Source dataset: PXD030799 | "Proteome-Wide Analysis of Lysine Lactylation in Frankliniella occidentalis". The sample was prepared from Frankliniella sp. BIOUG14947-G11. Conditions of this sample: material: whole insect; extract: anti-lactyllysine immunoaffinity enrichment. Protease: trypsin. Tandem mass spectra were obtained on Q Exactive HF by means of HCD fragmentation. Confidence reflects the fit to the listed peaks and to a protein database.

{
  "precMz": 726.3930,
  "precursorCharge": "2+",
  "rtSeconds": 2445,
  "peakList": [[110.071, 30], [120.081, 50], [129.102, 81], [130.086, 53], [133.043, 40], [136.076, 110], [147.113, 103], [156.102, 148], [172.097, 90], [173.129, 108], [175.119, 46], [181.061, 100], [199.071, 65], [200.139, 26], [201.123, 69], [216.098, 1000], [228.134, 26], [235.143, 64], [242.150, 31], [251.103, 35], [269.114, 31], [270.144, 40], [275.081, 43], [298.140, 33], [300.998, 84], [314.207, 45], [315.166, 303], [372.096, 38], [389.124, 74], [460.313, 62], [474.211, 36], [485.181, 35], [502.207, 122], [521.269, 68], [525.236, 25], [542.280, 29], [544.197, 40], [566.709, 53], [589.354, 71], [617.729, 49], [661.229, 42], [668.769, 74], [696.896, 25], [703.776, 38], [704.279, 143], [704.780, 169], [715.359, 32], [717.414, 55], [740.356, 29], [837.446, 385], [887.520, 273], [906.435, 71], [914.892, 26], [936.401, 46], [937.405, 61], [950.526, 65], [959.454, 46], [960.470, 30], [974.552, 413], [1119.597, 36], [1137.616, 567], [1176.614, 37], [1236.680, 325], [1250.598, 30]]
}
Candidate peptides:
1. SQVYSGLQEK(lac)IK, probability 85%
Chemical formula: C64H106N16O22; Calculated monoisotopic mass: 1450.7668 Da; Mass error: +3.2 ppm; Share of listed intensity explained: 56%; Backbone bonds with an ion: 8 of 11; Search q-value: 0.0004; From protein: Golgin subfamily A member 4 isoform X1 (LOC113211411, A0A9C6X6S6); Location: 1048-1059; Stretches of unproven order: S1-Q2, G6-L7, K10-I11
Ions assigned:
| m/z | ion |
|---|---|
| 129.102 | y1-H2O |
| 130.086 | y1-NH3 |
| 136.076 | imm. Y |
| 147.113 | y1 |
| 199.071 | b2-NH3 |
| 200.139 | internal QV-CO |
| 216.098 | b2 |
| 228.134 | internal QV |
| 242.150 | internal LQ |
| 251.103 | internal YS |
| 298.140 | b3-NH3 |
| 314.207 | internal K(lac)I |
| 315.166 | b3 |
| 460.313 | y3 |
| 589.354 | y4 |
| 717.414 | y5 |
| 887.520 | y7 |
| 974.552 | y8 |
| 1119.597 | y9-H2O |
| 1137.616 | y9 |
| 1236.680 | y10 |